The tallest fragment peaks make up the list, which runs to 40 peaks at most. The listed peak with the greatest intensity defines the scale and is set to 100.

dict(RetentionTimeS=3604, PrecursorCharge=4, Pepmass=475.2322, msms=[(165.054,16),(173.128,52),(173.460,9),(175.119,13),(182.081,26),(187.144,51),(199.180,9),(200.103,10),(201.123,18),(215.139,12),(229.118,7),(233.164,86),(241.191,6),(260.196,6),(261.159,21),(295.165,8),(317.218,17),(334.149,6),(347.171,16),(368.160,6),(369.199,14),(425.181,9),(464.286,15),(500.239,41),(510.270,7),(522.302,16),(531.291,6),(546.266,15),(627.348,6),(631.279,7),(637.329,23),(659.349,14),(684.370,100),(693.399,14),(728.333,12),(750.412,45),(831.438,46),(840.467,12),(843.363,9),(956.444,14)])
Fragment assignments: 175.119 -> y1; 187.144 -> a2; 215.139 -> b2; 369.199 -> y3; 500.239 -> y4; 631.279 -> y5; 728.333 -> y6
Top hit: TLIDSLHEFNPMMGHR (fairly confident, 90%)
Mods: none | Elemental formula: C82H128N24O24S2 | Precursor mass error: +1.2 ppm | Share of listed intensity explained: 18% | Bonds covered: 6 of 15 | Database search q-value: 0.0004 | Precursor neutral mass: 1896.900 Da

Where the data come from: Proteins were cut into peptides with trypsin. Recorded with HCD fragmentation (instrument: Orbitrap Fusion).